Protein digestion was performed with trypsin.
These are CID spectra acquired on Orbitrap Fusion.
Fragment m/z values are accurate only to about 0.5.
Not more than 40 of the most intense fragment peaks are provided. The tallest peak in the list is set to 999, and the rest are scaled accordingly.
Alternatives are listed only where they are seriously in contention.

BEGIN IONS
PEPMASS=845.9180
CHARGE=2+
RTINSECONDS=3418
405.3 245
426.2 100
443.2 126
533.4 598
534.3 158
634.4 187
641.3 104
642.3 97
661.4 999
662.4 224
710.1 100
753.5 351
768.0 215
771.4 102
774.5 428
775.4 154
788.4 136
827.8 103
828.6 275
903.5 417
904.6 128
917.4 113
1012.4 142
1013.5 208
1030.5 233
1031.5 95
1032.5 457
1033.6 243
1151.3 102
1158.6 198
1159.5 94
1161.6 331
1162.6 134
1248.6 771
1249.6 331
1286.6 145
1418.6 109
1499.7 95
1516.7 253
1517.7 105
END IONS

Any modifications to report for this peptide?
No, none to report.

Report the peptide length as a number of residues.
Its length is 15 residues.

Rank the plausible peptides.
ANSGLSEEEIQQMVR
Posterior probability: 0.99

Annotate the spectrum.
y3 = 405.3 | y4 = 533.4 | y5 = 661.4 | y6 = 774.5 | y7 = 903.5 | y8 = 1032.5 | y9 = 1161.6 | y10 = 1248.6 | y12 = 1418.6 | y12^2+ = 710.1 | y13^2+ = 753.5 | b5 = 443.2 | b8 = 788.4 | b9 = 917.4 | b10 = 1030.5 | b11 = 1158.6 | b12 = 1286.6 | b14 = 1516.7 | b5-NH3 = 426.2 | b7-H2O = 641.3 | b8-NH3 = 771.4 | b10-H2O = 1012.4 | b10-NH3 = 1013.5 | b14-NH3 = 1499.7 | y4 isotope = 534.3 | y5 isotope = 662.4 | y6 isotope = 775.4 | y7 isotope = 904.6 | b10 isotope = 1031.5 | y8 isotope = 1033.6 | b11 isotope = 1159.5 | y9 isotope = 1162.6 | y10 isotope = 1249.6 | b14 isotope = 1517.7

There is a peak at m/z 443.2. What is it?
Ion b5 is the peak at m/z 443.2: the first 5 residues (ANSGL), charge 1+.

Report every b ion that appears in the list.
b5, b8, b9, b10, b11, b12 and b14.

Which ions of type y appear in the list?
y3, y4, y5, y6, y7, y8, y9, y10, y12 and y13.

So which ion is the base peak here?
The m/z 661.4 peak is y5, meaning the last 5 residues (QQMVR), charge 1+.